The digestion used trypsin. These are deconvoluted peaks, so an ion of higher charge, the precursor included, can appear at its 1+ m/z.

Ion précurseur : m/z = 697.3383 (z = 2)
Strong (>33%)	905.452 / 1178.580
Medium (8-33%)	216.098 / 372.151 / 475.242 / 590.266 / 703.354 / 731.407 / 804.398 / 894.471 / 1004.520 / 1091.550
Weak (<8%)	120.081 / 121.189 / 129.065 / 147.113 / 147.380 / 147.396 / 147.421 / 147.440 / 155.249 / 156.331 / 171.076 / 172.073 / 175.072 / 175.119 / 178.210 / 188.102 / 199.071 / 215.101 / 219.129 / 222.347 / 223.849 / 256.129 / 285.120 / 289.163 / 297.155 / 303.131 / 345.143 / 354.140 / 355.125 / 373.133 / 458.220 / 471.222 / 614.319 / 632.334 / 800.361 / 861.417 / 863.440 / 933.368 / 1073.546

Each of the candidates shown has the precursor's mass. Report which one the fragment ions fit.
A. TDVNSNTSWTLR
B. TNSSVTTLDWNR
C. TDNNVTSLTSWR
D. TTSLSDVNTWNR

Selected: B, TNSSVTTLDWNR. Count of matched b and y ions: 1 for A, 11 for B, 1 for C and 3 for D.

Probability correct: 99%
Peaks accounted for: 175.072 = int SS, 175.119 = y1, 188.102 = a2, 199.071 = b2-17, 216.098 = b2, 285.120 = b3-18, 289.163 = y2, 303.131 = b3, 372.151 = b4-18, 373.133 = b4-17, 458.220 = y3-17, 471.222 = b5-18, 475.242 = y3, 590.266 = y4, 703.354 = y5, 905.452 = y7, 1004.520 = y8, 1073.546 = y9-18, 1091.550 = y9, 1178.580 = y10